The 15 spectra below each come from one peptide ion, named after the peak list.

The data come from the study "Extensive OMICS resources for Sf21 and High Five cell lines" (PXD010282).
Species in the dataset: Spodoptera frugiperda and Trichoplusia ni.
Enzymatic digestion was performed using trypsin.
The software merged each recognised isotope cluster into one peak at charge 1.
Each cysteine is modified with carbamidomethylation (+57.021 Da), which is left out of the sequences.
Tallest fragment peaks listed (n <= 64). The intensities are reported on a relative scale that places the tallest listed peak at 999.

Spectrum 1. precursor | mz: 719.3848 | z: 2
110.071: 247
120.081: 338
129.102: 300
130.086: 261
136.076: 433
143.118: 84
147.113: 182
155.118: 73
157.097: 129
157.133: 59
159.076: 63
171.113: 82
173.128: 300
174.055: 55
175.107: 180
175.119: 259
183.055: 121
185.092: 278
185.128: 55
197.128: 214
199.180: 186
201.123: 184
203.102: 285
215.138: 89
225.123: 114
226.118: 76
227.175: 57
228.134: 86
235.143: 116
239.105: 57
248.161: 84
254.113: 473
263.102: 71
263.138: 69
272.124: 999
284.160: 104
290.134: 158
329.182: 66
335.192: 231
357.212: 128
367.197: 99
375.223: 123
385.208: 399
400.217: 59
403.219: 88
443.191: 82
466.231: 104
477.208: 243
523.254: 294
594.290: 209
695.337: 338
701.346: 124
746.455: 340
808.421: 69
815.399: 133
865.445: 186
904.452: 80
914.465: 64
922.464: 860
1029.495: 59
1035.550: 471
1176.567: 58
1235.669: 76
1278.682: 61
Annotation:
* 129.102 = y1-H2O
* 130.086 = y1-NH3
* 143.118 = int IG-CO
* 147.113 = y1
* 171.113 = int IG
* 173.128 = int SI-CO
* 175.107 = a2
* 185.092 = b2-H2O
* 197.128 = int IT-H2O
* 199.180 = int II-CO
* 201.123 = int SI
* 203.102 = b2
* 215.138 = int IT
* 227.175 = int II
* 228.134 = int IGG
* 248.161 = y2
* 272.124 = b3-H2O
* 290.134 = b3
* 329.182 = int GGIT
* 335.192 = y3
* 375.223 = a4
* 385.208 = b4-H2O
* 403.219 = b4
* 466.231 = y4
* 523.254 = y5
* 594.290 = y6
* 695.337 = y7
* 808.421 = y8
* 865.445 = y9
* 904.452 = y10-H2O
* 922.464 = y10
* 1035.550 = y11
* 1235.669 = y13
Peptide call: TTSIIGGITAGMSTK (secure)
PTMs: none
Precursor error: +0.4 ppm
Explained intensity: 64%
Bond coverage: 13 of 14
Protein: SFRICE_000077 (LOC118278468, A0A2H1X2V1)
Residues: 252-266
Residues the ladder does not order: none

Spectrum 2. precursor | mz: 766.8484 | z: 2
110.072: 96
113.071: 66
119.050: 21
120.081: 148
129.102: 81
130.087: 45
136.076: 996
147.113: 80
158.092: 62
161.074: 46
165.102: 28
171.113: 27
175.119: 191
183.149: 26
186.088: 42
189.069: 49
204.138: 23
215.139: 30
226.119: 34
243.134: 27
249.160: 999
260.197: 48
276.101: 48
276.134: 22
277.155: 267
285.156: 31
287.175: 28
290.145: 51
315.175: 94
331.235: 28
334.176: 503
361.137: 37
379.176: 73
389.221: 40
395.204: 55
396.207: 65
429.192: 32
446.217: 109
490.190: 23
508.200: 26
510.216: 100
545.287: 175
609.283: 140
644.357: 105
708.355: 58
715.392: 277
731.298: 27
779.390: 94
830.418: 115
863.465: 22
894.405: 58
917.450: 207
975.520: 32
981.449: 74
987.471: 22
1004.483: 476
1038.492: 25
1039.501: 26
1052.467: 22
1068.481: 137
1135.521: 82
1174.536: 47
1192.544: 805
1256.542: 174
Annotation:
* 136.076 = imm(Y)
* 158.092 = y1-NH3
* 161.074 = int GM-CO
* 171.113 = int IG
* 175.119 = y1
* 189.069 = int GM
* 249.160 = a2
* 276.101 = int GMS
* 277.155 = b2
* 315.175 = y3-CH4SO
* 334.176 = b3
* 361.137 = int SSDA
* 379.176 = y3
* 446.217 = y4-CH4SO
* 510.216 = y4
* 545.287 = y5-CH4SO
* 609.283 = y5
* 644.357 = y6-CH4SO
* 708.355 = y6
* 715.392 = y7-CH4SO
* 779.390 = y7
* 830.418 = y8-CH4SO
* 917.450 = y9-CH4SO
* 981.449 = y9
* 1004.483 = y10-CH4SO
* 1068.481 = y10
* 1135.521 = y11-CH4SO
* 1192.544 = y12-CH4SO
* 1256.542 = y12
Peptide call: YIGMSSDAVVMGM(+15.99)R (probable) / YIGMSSDAVVM(+15.99)GMR (outside chance)
PTMs: oxidation on M13
Precursor error: -0.7 ppm
Explained intensity: 82%
Bond coverage: 10 of 13
Residues the ladder does not order: Y1-I2, S6-D7, G12-M13

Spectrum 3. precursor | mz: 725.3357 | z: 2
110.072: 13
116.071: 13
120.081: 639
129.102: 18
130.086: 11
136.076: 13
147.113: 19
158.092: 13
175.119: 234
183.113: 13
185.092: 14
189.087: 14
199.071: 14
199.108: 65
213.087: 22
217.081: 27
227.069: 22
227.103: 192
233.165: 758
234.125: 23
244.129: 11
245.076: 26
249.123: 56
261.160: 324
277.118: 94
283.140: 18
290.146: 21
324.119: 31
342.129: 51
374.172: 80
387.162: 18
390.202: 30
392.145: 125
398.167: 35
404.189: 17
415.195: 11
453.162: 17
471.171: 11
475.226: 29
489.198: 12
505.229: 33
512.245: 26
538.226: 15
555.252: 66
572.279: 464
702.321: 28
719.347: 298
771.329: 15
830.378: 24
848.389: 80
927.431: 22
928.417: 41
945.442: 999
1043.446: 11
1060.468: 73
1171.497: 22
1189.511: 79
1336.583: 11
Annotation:
* 120.081 = imm(F)
* 158.092 = y1-NH3
* 175.119 = y1
* 185.092 = int DP-CO
* 199.108 = int PE-CO
* 213.087 = int DP
* 217.081 = int ED-CO
* 227.103 = int PE
* 233.165 = a2
* 245.076 = int ED
* 249.123 = int FE-CO
* 261.160 = b2
* 277.118 = int FE
* 283.140 = int PAN
* 290.146 = y2
* 324.119 = int EDP-H2O
* 342.129 = int EDP
* 374.172 = int PEF
* 387.162 = y3-NH3
* 390.202 = b3
* 392.145 = int FED
* 398.167 = int PAND
* 404.189 = y3
* 471.171 = int EDPE
* 475.226 = y4
* 489.198 = int FEDP
* 505.229 = b4
* 555.252 = y5-NH3
* 572.279 = y5
* 702.321 = y6-NH3
* 719.347 = y6
* 830.378 = y7-H2O
* 848.389 = y7
* 927.431 = y8-H2O
* 928.417 = y8-NH3
* 945.442 = y8
* 1043.446 = y9-NH3
* 1060.468 = y9
* 1171.497 = y10-H2O
* 1189.511 = y10
* 1336.583 = y11
Peptide call: LFEDPEFPANDR (secure)
PTMs: none
Precursor error: -0.2 ppm
Explained intensity: 95%
Bond coverage: 11 of 11
Protein: Calpain-A isoform X1 (LOC118276629, A0A9R0DYT5)
Residues: 235-246
Residues the ladder does not order: none

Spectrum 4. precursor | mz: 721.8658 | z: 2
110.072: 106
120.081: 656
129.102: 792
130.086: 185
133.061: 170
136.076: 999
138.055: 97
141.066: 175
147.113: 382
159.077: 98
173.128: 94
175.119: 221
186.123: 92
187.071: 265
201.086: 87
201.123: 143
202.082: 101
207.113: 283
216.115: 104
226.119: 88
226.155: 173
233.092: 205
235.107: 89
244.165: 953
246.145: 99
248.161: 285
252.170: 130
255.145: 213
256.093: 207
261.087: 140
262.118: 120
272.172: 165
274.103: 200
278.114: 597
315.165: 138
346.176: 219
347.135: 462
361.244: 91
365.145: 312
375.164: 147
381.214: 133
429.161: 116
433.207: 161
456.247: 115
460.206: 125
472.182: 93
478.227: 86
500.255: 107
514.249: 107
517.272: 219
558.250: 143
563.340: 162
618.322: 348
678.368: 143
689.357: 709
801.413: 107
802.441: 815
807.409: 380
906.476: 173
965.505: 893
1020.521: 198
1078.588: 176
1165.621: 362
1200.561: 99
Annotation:
* 136.076 = imm(Y)
* 141.066 = int TG-H2O
* 159.077 = int TG
* 173.128 = int SL-CO
* 175.119 = y1
* 201.123 = int SL
* 202.082 = int NS
* 255.145 = y2-NH3
* 261.087 = b2-NH3
* 272.172 = y2
* 278.114 = b2
* 315.165 = int NSL
* 347.135 = b3-H2O
* 365.145 = b3
* 478.227 = b4
* 517.272 = y5
* 618.322 = y6
* 689.357 = y7
* 802.441 = y8
* 807.409 = b7-H2O
* 965.505 = y9
* 1078.588 = y10
* 1165.621 = y11
Peptide call: YNSLYLATGSTPR (secure)
PTMs: none
Precursor error: -2.1 ppm
Explained intensity: 49%
Bond coverage: 9 of 12
Residues the ladder does not order: Y1-N2, G9-T11

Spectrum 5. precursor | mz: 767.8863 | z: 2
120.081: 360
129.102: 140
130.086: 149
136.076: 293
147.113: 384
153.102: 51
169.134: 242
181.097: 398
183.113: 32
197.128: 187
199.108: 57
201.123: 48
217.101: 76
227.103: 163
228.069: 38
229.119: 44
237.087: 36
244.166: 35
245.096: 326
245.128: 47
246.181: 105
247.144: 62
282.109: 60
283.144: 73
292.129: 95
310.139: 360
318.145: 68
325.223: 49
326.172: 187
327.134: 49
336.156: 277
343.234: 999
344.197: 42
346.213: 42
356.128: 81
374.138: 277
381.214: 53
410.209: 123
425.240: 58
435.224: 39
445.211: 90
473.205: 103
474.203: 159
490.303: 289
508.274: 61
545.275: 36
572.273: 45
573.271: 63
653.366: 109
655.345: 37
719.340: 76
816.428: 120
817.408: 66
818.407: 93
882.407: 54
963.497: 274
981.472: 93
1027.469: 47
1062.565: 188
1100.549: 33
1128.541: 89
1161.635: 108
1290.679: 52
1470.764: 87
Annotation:
* 120.081 = imm(F)
* 129.102 = y1-H2O
* 130.086 = y1-NH3
* 136.076 = imm(Y)
* 147.113 = y1
* 169.134 = int PV-CO
* 181.097 = b2-CH4SO
* 197.128 = int PV
* 199.108 = int PE-CO
* 201.123 = int EV-CO
* 217.101 = a2
* 227.103 = int PE
* 229.119 = int EV
* 245.096 = b2
* 245.128 = int FP
* 246.181 = y2
* 247.144 = int VF
* 310.139 = b3-CH4SO
* 325.223 = y3-H2O
* 326.172 = int PEV
* 327.134 = int YY
* 343.234 = y3
* 344.197 = int FPV
* 346.213 = int VVF
* 356.128 = b3-H2O
* 374.138 = b3
* 410.209 = int VFY
* 425.240 = int PEVV
* 445.211 = a4
* 473.205 = b4
* 474.203 = int FYY
* 490.303 = y4
* 508.274 = b5-CH4SO
* 572.273 = b5
* 573.271 = int VFYY
* 653.366 = y5
* 655.345 = b6-CH4SO
* 719.340 = b6
* 816.428 = y6
* 818.407 = b7-CH4SO
* 882.407 = b7
* 963.497 = y7
* 981.472 = b8-CH4SO
* 1027.469 = b8-H2O
* 1062.565 = y8
* 1128.541 = b9-CH4SO
* 1161.635 = y9
* 1290.679 = y10
Peptide call: M(+15.99)PEVVFYYFPVK (secure)
PTMs: oxidation on M1
Precursor error: +0.2 ppm
Explained intensity: 87%
Bond coverage: 10 of 11
Residues the ladder does not order: M1-P2

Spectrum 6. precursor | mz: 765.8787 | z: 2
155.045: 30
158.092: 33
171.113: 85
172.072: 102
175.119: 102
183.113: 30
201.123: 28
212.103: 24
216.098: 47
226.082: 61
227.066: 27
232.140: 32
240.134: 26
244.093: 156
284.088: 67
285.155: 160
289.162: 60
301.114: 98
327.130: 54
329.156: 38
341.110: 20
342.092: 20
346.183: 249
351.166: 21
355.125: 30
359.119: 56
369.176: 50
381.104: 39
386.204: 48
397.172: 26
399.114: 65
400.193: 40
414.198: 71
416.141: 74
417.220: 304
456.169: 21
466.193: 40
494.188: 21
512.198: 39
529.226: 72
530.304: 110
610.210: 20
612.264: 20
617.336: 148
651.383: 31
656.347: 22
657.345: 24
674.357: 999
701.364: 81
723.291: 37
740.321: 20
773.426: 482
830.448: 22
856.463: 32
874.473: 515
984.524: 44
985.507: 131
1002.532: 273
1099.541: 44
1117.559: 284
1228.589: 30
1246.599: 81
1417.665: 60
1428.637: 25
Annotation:
* 158.092 = y1-NH3
* 171.113 = b2
* 172.072 = int GN
* 175.119 = y1
* 183.113 = int TV-H2O
* 201.123 = int TV
* 216.098 = int NE-CO
* 226.082 = int NE-H2O
* 232.140 = y2
* 244.093 = int NE
* 285.155 = b3
* 289.162 = y3
* 301.114 = int GNE
* 329.156 = y4-NH3
* 341.110 = int NED-H2O
* 346.183 = y4
* 359.119 = int NED
* 386.204 = a4
* 397.172 = b4-NH3
* 400.193 = y5-NH3
* 414.198 = b4
* 416.141 = int GNED
* 417.220 = y5
* 512.198 = b5-NH3
* 529.226 = b5
* 530.304 = y6
* 617.336 = y7
* 656.347 = y8-H2O
* 674.357 = y8
* 740.321 = b7-H2O
* 773.426 = y9
* 856.463 = y10-H2O
* 874.473 = y10
* 984.524 = y11-H2O
* 985.507 = y11-NH3
* 1002.532 = y11
* 1099.541 = y12-H2O
* 1117.559 = y12
* 1228.589 = y13-H2O
* 1246.599 = y13
* 1417.665 = y15
Peptide call: IGNEDQTVGSIAGGGR (secure)
PTMs: none
Precursor error: -0.4 ppm
Explained intensity: 87%
Bond coverage: 15 of 15
Residues the ladder does not order: none

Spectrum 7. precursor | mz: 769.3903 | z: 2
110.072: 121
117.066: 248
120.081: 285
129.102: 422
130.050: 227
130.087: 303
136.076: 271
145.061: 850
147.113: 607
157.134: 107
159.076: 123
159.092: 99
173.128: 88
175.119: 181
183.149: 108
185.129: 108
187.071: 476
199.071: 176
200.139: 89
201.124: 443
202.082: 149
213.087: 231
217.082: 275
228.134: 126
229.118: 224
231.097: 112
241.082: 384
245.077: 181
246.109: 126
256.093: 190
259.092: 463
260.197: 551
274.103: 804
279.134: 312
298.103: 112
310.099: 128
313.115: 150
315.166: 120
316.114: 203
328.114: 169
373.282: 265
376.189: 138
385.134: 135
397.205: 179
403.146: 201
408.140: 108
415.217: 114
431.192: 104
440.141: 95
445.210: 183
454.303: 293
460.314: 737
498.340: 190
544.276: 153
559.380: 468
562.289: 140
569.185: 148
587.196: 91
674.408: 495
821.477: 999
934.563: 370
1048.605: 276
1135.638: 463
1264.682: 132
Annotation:
* 117.066 = a2
* 120.081 = imm(F)
* 129.102 = y1-H2O
* 130.087 = y1-NH3
* 145.061 = b2
* 147.113 = y1
* 159.076 = int GE-CO
* 173.128 = int SL-CO
* 187.071 = int GE
* 199.071 = int ES-H2O
* 200.139 = int NL-CO
* 201.124 = int SL
* 202.082 = int SN
* 217.082 = int ES
* 228.134 = int NL
* 231.097 = int EE-CO
* 241.082 = int EE-H2O
* 246.109 = a3
* 256.093 = b3-H2O
* 259.092 = int EE
* 260.197 = y2
* 274.103 = b3
* 298.103 = int GEE-H2O
* 315.166 = int SNL
* 316.114 = int GEE
* 373.282 = y3
* 376.189 = int LFD
* 385.134 = b4-H2O
* 403.146 = b4
* 415.217 = int DVSL
* 460.314 = y4
* 559.380 = y5
* 587.196 = b6-NH3
* 674.408 = y6
* 821.477 = y7
* 934.563 = y8
* 1048.605 = y9
* 1135.638 = y10
* 1264.682 = y11
Peptide call: SGEESNLFDVSLLK (secure)
PTMs: none
Precursor error: -0.7 ppm
Explained intensity: 75%
Bond coverage: 12 of 13
Residues the ladder does not order: S1-G2

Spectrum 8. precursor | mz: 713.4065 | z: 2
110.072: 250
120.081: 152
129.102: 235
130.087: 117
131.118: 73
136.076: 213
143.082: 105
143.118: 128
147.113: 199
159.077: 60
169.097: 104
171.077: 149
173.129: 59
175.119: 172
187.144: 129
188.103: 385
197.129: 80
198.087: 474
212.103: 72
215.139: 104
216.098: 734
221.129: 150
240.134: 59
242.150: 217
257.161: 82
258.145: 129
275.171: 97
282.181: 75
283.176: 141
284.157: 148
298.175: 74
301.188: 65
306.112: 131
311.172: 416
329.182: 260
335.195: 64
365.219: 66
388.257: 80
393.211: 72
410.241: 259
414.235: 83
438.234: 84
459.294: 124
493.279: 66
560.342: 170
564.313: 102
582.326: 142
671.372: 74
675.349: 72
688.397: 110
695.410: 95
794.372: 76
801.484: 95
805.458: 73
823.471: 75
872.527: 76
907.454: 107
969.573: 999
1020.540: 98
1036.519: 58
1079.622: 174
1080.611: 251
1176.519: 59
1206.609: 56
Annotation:
* 129.102 = y1-H2O
* 130.087 = y1-NH3
* 147.113 = y1
* 169.097 = int PA
* 187.144 = int TI-CO
* 188.103 = a2
* 197.129 = int TI-H2O
* 198.087 = b2-H2O
* 215.139 = int TI
* 216.098 = b2
* 242.150 = int IQ
* 257.161 = y2-H2O
* 258.145 = y2-NH3
* 275.171 = y2
* 282.181 = int PAL
* 301.188 = a3
* 311.172 = b3-H2O
* 329.182 = b3
* 388.257 = y3
* 410.241 = int IQPA
* 414.235 = int ALQT
* 459.294 = y4
* 560.342 = y5
* 582.326 = int PALQTA
* 671.372 = y6-NH3
* 688.397 = y6
* 801.484 = y7
* 872.527 = y8
* 969.573 = y9
* 1020.540 = b10-H2O
* 1079.622 = y10-H2O
* 1080.611 = y10-NH3
Peptide call: NTIQPALQTALQK (secure)
PTMs: none
Precursor error: -0.2 ppm
Explained intensity: 67%
Bond coverage: 11 of 12
Residues the ladder does not order: N1-T2

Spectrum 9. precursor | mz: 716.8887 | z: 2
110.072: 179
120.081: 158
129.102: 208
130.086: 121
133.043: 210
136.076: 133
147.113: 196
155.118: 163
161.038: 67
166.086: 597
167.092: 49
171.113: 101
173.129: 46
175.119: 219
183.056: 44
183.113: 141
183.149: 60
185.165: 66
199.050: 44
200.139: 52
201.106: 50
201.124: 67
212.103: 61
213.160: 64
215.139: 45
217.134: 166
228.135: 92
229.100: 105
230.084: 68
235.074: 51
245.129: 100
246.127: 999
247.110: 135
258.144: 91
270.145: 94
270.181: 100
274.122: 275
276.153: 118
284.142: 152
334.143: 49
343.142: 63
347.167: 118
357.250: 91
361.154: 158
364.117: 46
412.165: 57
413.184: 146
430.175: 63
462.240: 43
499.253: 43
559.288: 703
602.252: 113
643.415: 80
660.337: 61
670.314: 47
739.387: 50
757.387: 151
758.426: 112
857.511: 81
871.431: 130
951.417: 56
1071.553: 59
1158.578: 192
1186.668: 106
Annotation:
* 129.102 = y1-H2O
* 130.086 = y1-NH3
* 147.113 = y1
* 183.113 = b2-CH4SO
* 229.100 = b2-H2O
* 247.110 = b2
* 270.145 = b3-CH4SO
* 334.143 = b3
* 643.415 = y6
* 857.511 = y8
* 1186.668 = y11
Peptide call: VM(+15.99)SELVDGVQVIK (probable)
PTMs: oxidation on M2
Precursor error: -1.0 ppm
Explained intensity: 15%
Bond coverage: 5 of 12
Residues the ladder does not order: V1-M2, E4-L5, V6-D7, G8-I12

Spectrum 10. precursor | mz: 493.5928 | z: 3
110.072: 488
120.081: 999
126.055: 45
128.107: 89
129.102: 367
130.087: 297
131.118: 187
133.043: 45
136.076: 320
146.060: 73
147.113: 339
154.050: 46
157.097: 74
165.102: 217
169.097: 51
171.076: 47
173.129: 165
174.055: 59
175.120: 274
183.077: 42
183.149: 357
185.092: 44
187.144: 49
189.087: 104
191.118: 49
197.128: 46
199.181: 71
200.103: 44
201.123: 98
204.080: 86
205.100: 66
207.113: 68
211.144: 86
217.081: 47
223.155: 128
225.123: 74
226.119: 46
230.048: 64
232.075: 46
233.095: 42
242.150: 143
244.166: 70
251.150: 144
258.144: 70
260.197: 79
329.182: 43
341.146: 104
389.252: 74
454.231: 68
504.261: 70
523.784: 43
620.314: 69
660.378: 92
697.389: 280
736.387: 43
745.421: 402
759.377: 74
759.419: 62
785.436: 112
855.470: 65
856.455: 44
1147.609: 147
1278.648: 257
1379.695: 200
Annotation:
* 173.129 = a2
* 175.120 = y1
* 201.123 = b2
* 389.252 = y3
* 523.784 = y9(2+)
* 660.378 = y5
* 1147.609 = y10
* 1278.648 = y11
* 1379.695 = y12
Peptide call: VTMTTGLDRDTIR (secure)
PTMs: none
Precursor error: +0.5 ppm
Explained intensity: 16%
Bond coverage: 7 of 12
Residues the ladder does not order: T5-D8, R9-D10, T11-I12

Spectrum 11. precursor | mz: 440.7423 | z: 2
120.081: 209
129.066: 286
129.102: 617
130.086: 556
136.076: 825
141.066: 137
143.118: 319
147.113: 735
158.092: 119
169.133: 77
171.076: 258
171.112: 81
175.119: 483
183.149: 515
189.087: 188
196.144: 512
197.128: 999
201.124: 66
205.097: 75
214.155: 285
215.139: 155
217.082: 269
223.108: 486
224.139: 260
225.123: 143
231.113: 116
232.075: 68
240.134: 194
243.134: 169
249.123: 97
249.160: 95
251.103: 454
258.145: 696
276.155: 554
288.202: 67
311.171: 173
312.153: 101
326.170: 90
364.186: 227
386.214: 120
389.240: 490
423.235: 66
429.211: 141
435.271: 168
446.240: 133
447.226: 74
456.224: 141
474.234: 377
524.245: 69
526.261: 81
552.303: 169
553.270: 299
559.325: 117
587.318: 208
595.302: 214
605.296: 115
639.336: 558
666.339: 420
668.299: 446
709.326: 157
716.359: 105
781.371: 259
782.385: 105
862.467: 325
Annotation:
* 129.102 = y1-H2O
* 130.086 = y1-NH3
* 136.076 = imm(Y)
* 147.113 = y1
* 214.155 = a2
* 224.139 = b2-H2O
* 225.123 = b2-NH3
* 258.145 = y2-H2O
* 276.155 = y2
* 311.171 = b3-H2O
* 312.153 = b3-NH3
* 364.186 = int LSY
* 389.240 = y3
* 474.234 = b4-H2O
* 552.303 = y4
* 587.318 = b5-H2O
* 639.336 = y5
* 716.359 = b6-H2O
Peptide call: QLSYLEK (secure)
PTMs: none
Precursor error: -0.2 ppm
Explained intensity: 41%
Bond coverage: 5 of 6
Residues the ladder does not order: Q1-L2

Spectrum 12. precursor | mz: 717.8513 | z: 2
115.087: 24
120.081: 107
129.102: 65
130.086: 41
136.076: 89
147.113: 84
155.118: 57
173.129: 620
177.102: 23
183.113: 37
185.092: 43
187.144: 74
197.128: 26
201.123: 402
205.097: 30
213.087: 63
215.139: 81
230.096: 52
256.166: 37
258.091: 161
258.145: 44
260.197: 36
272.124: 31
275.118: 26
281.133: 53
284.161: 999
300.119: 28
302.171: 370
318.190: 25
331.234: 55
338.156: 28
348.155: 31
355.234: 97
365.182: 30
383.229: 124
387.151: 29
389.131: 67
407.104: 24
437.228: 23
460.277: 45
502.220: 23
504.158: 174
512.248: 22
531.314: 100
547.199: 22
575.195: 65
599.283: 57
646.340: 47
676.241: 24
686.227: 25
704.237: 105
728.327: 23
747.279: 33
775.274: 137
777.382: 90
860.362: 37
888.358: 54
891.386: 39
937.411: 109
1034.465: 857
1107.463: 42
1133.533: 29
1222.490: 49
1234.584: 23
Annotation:
* 129.102 = y1-H2O
* 130.086 = y1-NH3
* 147.113 = y1
* 173.129 = a2
* 183.113 = b2-H2O
* 187.144 = int LT-CO
* 197.128 = int VP
* 201.123 = b2
* 215.139 = int LT
* 230.096 = int PC-CO
* 258.091 = int PC
* 260.197 = y2
* 272.124 = int AEA
* 284.161 = b3-H2O
* 302.171 = b3
* 331.234 = y3
* 383.229 = b4-H2O
* 387.151 = int DAEA
* 389.131 = int PCM
* 407.104 = int CMD
* 460.277 = y4
* 504.158 = int PCMD
* 531.314 = y5
* 575.195 = int PCMDA
* 646.340 = y6
* 704.237 = int PCMDAE
* 777.382 = y7
* 937.411 = y8
* 1034.465 = y9
* 1133.533 = y10
* 1234.584 = y11
Peptide call: SLTVPCMDAEALK (secure)
PTMs: only the fixed ones
Precursor error: -1.0 ppm
Explained intensity: 78%
Bond coverage: 11 of 12
Residues the ladder does not order: S1-L2

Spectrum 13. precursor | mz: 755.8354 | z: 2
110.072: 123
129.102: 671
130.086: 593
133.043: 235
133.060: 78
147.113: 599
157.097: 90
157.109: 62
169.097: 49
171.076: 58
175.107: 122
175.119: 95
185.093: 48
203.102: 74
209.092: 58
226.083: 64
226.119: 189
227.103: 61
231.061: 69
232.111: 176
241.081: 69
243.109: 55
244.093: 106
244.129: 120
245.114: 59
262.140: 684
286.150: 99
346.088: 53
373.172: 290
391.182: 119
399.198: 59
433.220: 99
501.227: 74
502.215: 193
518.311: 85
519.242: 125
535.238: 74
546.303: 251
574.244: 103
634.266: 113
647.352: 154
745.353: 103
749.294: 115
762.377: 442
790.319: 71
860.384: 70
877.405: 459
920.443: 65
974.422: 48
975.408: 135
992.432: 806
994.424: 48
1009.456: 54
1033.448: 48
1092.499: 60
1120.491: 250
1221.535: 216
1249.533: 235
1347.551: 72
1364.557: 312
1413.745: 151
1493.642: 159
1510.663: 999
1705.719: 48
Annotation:
* 129.102 = y1-H2O
* 130.086 = y1-NH3
* 147.113 = y1
* 231.061 = int DD
* 244.093 = int DQ
* 244.129 = y2-H2O
* 245.114 = y2-NH3
* 262.140 = y2
* 286.150 = b2
* 346.088 = int DDD
* 373.172 = y3-H2O
* 391.182 = y3
* 433.220 = b3
* 501.227 = y4-H2O
* 502.215 = y4-NH3
* 518.311 = a4
* 519.242 = y4
* 546.303 = b4
* 634.266 = y5
* 647.352 = b5
* 745.353 = b6-NH3
* 749.294 = y6
* 762.377 = b6
* 860.384 = b7-NH3
* 877.405 = b7
* 974.422 = b8-H2O
* 975.408 = b8-NH3
* 992.432 = b8
* 1092.499 = a9
* 1120.491 = b9
* 1221.535 = a10
* 1249.533 = b10
* 1364.557 = b11
* 1510.663 = p
Peptide call: REFLTDDDQEDK (secure)
PTMs: none
Precursor error: -1.4 ppm
Explained intensity: 77%
Bond coverage: 10 of 11
Residues the ladder does not order: R1-E2

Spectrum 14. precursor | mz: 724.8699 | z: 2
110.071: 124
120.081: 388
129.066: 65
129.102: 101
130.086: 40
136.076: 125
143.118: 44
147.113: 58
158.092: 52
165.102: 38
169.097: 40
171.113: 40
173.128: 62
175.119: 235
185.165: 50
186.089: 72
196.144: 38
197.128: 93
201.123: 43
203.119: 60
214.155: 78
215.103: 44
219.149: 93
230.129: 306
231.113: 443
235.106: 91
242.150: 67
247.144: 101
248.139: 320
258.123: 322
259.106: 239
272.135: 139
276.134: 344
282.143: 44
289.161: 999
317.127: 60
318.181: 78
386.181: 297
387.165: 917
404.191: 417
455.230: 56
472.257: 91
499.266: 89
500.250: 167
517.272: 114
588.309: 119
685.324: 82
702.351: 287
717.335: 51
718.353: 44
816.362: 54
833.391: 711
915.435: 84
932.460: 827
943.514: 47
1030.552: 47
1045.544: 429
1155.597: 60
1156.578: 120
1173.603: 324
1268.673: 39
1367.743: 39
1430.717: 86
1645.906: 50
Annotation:
* 120.081 = imm(F)
* 158.092 = y1-NH3
* 175.119 = y1
* 214.155 = int QI-CO
* 242.150 = int QI
* 248.139 = a2
* 258.123 = b2-H2O
* 259.106 = b2-NH3
* 272.135 = y2-NH3
* 276.134 = b2
* 289.161 = y2
* 317.127 = int MNA
* 386.181 = b3-H2O
* 387.165 = b3-NH3
* 404.191 = b3
* 472.257 = int QIVM
* 499.266 = b4-H2O
* 500.250 = b4-NH3
* 517.272 = b4
* 588.309 = y5
* 685.324 = y6-NH3
* 702.351 = y6
* 816.362 = y7-NH3
* 833.391 = y7
* 915.435 = b8-NH3
* 932.460 = b8
* 1045.544 = b9
* 1155.597 = y10-H2O
* 1156.578 = y10-NH3
* 1173.603 = y10
Peptide call: QFQIVMNALDNR (secure)
PTMs: none
Precursor error: +0.7 ppm
Explained intensity: 75%
Bond coverage: 10 of 11
Residues the ladder does not order: Q1-F2

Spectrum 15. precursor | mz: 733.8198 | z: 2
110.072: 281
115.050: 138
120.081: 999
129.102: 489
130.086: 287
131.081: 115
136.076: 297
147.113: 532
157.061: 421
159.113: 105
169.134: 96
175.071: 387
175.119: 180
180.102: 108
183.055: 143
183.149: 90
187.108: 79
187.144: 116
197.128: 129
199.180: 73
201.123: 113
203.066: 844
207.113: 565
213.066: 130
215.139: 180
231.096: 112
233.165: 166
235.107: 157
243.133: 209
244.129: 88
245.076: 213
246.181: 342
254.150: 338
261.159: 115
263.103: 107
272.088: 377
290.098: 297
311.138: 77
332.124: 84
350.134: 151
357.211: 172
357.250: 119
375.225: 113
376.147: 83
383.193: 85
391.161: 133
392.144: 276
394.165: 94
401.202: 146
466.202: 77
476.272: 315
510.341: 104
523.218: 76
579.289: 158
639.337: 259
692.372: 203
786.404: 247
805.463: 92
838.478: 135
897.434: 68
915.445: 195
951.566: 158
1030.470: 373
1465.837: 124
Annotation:
* 120.081 = imm(F)
* 129.102 = y1-H2O
* 130.086 = y1-NH3
* 136.076 = imm(Y)
* 147.113 = y1
* 175.071 = a2
* 203.066 = b2
* 207.113 = int SF-CO
* 231.096 = int TE
* 235.107 = int SF
* 245.076 = int DE
* 246.181 = y2
* 263.103 = int FD
* 272.088 = b3-H2O
* 290.098 = b3
* 311.138 = int FY
* 332.124 = int DSF-H2O
* 350.134 = int DSF
* 357.211 = y3-H2O
* 375.225 = y3
* 392.144 = int FDE
* 476.272 = y4
* 639.337 = y5
* 786.404 = y6
* 897.434 = y7-H2O
* 915.445 = y7
* 1030.470 = y8
Peptide call: SDSFDEFYTEVK (secure)
PTMs: none
Precursor error: +0.1 ppm
Explained intensity: 62%
Bond coverage: 10 of 11
Residues the ladder does not order: S1-D2